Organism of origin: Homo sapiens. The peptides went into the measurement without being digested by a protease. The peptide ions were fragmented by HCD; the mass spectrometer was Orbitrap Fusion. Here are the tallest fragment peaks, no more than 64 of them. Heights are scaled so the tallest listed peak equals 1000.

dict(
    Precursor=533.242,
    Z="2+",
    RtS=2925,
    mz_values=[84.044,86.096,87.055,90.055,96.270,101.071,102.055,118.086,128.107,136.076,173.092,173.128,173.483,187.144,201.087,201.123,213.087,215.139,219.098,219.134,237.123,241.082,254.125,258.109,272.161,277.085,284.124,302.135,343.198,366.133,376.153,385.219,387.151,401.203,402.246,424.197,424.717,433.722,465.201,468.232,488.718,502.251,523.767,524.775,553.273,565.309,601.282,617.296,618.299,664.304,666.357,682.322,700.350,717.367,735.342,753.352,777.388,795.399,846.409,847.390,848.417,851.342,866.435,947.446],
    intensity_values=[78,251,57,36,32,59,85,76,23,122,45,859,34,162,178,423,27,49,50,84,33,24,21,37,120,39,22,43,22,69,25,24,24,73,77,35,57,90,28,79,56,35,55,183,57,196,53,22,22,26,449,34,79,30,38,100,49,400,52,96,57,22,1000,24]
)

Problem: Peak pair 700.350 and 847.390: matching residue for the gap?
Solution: Spacing 147.040 -> methionine (M) with oxidation, residue mass 147.035.

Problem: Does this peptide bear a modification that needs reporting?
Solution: Yes, this peptide carries oxidation on M7.

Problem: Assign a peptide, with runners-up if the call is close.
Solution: {"TLQEEVM(ox)EA": "high"}

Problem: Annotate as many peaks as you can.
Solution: 84.044 is imm E-18, 86.096 is imm L/I, 90.055 is y1, 101.071 is imm Q, 102.055 is imm E, 187.144 is a2, 201.087 is y2-18, 215.139 is b2, 219.098 is y2, 302.135 is y3-64, 343.198 is b3, 366.133 is y3, 401.203 is y4-64, 465.201 is y4, 601.282 is b5, 700.350 is b6, 847.390 is b7, 851.342 is y7

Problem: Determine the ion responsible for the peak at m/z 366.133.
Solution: At m/z 366.133 the ion is y3, which denotes the last 3 residues (MEA), charge 1+.